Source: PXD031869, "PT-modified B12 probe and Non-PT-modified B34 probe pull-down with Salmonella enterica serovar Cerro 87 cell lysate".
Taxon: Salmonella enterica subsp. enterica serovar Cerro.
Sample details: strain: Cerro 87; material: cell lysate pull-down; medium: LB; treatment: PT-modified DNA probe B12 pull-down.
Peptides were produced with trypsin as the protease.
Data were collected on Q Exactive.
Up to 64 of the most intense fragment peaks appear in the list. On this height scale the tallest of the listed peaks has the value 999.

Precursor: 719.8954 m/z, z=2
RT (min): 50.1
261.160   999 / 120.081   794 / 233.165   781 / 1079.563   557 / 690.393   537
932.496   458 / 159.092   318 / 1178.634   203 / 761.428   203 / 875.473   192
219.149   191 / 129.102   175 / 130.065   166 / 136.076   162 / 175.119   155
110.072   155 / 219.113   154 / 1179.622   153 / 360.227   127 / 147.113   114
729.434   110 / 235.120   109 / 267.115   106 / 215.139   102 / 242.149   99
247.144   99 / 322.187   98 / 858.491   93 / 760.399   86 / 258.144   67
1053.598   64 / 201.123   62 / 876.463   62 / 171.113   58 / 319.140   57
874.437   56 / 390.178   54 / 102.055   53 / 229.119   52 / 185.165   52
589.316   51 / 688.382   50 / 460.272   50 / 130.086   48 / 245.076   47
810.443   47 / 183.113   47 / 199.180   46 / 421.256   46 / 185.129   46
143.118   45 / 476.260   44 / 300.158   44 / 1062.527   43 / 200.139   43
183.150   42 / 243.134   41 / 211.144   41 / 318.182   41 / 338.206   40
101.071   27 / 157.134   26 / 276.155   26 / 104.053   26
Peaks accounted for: [(175.119, "y1 +R"), (322.187, "y2 +F"), (421.256, "y3 +V"), (690.393, "y6 +PTA"), (761.428, "y7 +A"), (875.473, "y8 +N"), (932.496, "y9 +G"), (1079.563, "y10 +F"), (1178.634, "y11 +V"), (261.160, "b2 +LF"), (360.227, "b3 +V"), (1062.527, "y10-NH3"), (233.165, "a2"), (143.118, "int. AV-CO"), (171.113, "int. AV"), (219.149, "int. FV-CO"), (247.144, "int. FV"), (318.182, "int. AVF"), (319.140, "int. FGN"), (390.178, "int. FGNA"), (120.081, "immonium F")]
Possible identities:
1. LFVFGNAPTAVFR (confidence 0.99)
Modified residues: none; Intensity explained: 63%; Cleavages seen: 9 of 12; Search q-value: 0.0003; Protein: Cobalt-precorrin-8 methylmutase (A6E75_09315, A0A2T9Q7E3); Observed mass: 1437.776 Da; Residues the ladder does not order: L1-F2, P8-A10